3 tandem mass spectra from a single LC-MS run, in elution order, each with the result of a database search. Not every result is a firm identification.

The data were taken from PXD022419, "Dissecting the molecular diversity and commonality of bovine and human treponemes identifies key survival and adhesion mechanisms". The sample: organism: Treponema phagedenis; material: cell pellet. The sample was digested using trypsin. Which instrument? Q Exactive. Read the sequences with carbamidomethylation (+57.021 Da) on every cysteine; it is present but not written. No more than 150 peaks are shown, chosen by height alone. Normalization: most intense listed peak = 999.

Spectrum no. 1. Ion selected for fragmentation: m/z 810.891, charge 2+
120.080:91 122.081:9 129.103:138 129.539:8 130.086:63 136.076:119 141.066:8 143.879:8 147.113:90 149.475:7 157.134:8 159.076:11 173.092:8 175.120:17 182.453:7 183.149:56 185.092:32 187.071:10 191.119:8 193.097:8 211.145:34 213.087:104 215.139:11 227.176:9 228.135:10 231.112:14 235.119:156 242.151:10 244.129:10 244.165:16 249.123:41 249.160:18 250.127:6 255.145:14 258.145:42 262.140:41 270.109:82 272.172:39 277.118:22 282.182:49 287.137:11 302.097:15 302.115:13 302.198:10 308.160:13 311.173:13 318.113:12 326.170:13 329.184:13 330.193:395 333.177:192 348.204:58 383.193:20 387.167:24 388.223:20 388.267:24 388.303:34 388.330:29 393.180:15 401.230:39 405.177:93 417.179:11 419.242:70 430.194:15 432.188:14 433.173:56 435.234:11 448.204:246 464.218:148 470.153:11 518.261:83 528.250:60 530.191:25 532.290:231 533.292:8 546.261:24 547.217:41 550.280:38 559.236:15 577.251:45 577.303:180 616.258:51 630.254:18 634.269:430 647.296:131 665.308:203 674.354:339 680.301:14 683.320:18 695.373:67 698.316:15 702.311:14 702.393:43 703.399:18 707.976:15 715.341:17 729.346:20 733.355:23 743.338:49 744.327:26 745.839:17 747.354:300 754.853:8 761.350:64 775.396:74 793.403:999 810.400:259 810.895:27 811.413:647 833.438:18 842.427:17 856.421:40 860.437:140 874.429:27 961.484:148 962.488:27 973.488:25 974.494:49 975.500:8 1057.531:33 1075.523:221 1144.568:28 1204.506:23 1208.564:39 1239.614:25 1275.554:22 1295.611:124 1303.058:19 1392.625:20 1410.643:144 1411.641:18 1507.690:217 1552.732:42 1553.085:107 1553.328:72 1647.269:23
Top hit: LPDGYNTLIGEN[+0.9840]GEK, almost certain
Measured neutral mass: 1619.767 Da
Order taken from the database: G13-E14
Fragment assignments: y1-H2O = 129.103, y1-NH3 = 130.086, imm Y = 136.076, y1 = 147.113, a2 = 183.149, b2 = 211.145, y2-H2O = 258.145, internal-PDG = 270.109, internal-GEN[+0.9840] = 302.097, b3-H2O = 308.160, internal-NTL-H2O = 311.173, b3 = 326.170, internal-NTL = 329.184, y3 = 333.177, b4 = 383.193, y4-H2O = 430.194, internal-PDGY = 433.173, y4 = 448.204, a5 = 518.261, b5-H2O = 528.250, b5 = 546.261, internal-PDGYN = 547.217, y5-H2O = 559.236, y5 = 577.251, y6-H2O = 616.258, y6 = 634.269, y7-H2O = 729.346, a7 = 733.355, b7-H2O = 743.338, b7-NH3 = 744.327, y14-NH3 2+ = 745.839, y7 = 747.354, b7 = 761.350, p 2+ = 810.895, y8-H2O = 842.427, b8-H2O = 856.421, y8 = 860.437, b8 = 874.429, y9 = 961.484, y9 M+1 = 962.488, y10 = 1075.523, y12 = 1295.611, y13-H2O = 1392.625, y13 = 1410.643, y13 M+1 = 1411.641, y14 = 1507.690

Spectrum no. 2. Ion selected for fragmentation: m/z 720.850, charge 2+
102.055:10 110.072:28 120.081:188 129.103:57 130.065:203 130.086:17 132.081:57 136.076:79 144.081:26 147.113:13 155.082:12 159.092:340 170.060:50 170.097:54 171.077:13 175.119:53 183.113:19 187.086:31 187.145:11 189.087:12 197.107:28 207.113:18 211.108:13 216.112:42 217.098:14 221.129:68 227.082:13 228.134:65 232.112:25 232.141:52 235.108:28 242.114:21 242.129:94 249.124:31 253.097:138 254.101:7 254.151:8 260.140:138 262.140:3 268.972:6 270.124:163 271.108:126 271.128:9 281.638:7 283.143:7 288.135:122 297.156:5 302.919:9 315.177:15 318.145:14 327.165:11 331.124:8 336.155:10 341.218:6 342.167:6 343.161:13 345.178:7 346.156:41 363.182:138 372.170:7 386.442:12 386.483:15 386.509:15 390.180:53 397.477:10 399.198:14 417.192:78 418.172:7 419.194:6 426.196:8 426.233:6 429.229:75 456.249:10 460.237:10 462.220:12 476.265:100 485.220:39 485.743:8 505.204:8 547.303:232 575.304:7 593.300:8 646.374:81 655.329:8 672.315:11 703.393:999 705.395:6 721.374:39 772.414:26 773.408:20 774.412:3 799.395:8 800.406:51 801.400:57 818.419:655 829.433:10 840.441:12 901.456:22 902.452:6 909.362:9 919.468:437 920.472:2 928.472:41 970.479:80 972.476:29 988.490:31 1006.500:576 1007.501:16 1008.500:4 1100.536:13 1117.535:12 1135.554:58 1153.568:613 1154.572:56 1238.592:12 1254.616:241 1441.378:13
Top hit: WTFSTN[+0.9840]GVAIMGR, almost certain
Measured neutral mass: 1439.685 Da
Order taken from the database: none
Fragment assignments: imm F = 120.081, imm W = 159.092, internal-ST-H2O = 171.077, y1 = 175.119, internal-ST = 189.087, internal-FS-CO = 207.113, internal-FS-H2O = 217.098, internal-TF-CO = 221.129, internal-GVA = 228.134, y2 = 232.141, internal-FS = 235.108, internal-TF = 249.124, a2 = 260.140, b2-H2O = 270.124, b2-H2O M+1 = 271.128, b2 = 288.135, y6-NH3 2+ = 315.177, internal-TFS-H2O = 318.145, internal-TFS = 336.155, internal-GVAI = 341.218, internal-N[+0.9840]GVA = 343.161, y3-NH3 = 346.156, y3 = 363.182, b3-H2O = 417.192, y9 2+ = 460.237, y4 = 476.265, y5 = 547.303, y6 = 646.374, y7 = 703.393, y8-NH3 = 801.400, y8 = 818.419, y9-H2O = 901.456, y9-H2O M+1 = 902.452, y9 = 919.468, y9 M+1 = 920.472, y10-H2O = 988.490, y10 = 1006.500, y10 M+1 = 1007.501, y10 M+2 = 1008.500, y11-H2O = 1135.554, y11 = 1153.568, y11 M+1 = 1154.572, y12 = 1254.616

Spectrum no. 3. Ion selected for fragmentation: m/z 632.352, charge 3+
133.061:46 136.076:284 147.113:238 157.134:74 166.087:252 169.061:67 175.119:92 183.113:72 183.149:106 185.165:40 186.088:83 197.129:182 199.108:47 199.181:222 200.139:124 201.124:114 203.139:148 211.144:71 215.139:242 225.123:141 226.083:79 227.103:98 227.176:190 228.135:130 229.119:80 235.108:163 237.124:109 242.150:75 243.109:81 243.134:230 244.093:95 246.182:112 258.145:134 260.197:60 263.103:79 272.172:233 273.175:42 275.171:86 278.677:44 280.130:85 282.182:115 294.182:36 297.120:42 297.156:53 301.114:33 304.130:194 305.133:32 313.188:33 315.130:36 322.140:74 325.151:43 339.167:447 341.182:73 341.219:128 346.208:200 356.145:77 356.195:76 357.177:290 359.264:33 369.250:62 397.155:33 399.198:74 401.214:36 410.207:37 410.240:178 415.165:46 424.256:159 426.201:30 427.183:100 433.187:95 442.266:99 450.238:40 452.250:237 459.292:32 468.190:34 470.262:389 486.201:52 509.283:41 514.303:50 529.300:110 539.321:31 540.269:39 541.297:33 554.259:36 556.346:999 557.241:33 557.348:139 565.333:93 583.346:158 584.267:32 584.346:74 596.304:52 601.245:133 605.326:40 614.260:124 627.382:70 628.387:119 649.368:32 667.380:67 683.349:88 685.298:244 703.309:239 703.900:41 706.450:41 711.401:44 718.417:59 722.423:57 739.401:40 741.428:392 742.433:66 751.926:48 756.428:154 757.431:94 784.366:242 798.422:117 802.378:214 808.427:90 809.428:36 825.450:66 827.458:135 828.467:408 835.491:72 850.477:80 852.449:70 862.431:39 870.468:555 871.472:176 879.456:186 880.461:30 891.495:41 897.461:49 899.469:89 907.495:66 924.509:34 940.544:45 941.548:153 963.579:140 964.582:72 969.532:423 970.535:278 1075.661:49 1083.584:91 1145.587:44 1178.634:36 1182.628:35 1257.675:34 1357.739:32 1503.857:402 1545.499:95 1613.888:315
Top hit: ELNLIQNVVEGQPLAQK via the M+2 peak, about even; alternatively ELNLIQN[+0.9840]VVEGQPLAQK via the M+1 peak, less likely; alternatively ELNLIQ[+0.9840]NVVEGQPLAQK via the M+1 peak, less likely
Measured neutral mass: 1894.034 Da (M+2 peak)
Fragment assignments (first sequence): y1 = 147.113, a2 = 215.139, b2-H2O = 225.123, b2 = 243.134, y2-NH3 = 258.145, y2 = 275.171, y5 2+ = 278.677, internal-PLA = 282.182, internal-EGQ-H2O = 297.120, internal-NVV = 313.188, internal-EGQ = 315.130, b3-H2O = 339.167, internal-LNL = 341.219, y3 = 346.208, internal-IQN = 356.195, b3 = 357.177, internal-QPLA = 410.240, y4-NH3 = 442.266, b4-H2O = 452.250, y4 = 459.292, b4 = 470.262, y5-NH3 = 539.321, y5 = 556.346, y5 M+1 = 557.348, b5-H2O = 565.333, b5 = 583.346, b5 M+1 = 584.346, y6-NH3 = 667.380, b6 = 711.401, y7 = 741.428, y7 M+1 = 742.433, b7-NH3 = 808.427, b7-NH3 M+1 = 809.428, b7 = 825.450, y8 = 870.468, y8 M+1 = 871.472, b8-NH3 = 907.495, b8 = 924.509, y9 = 969.532, y9 M+1 = 970.535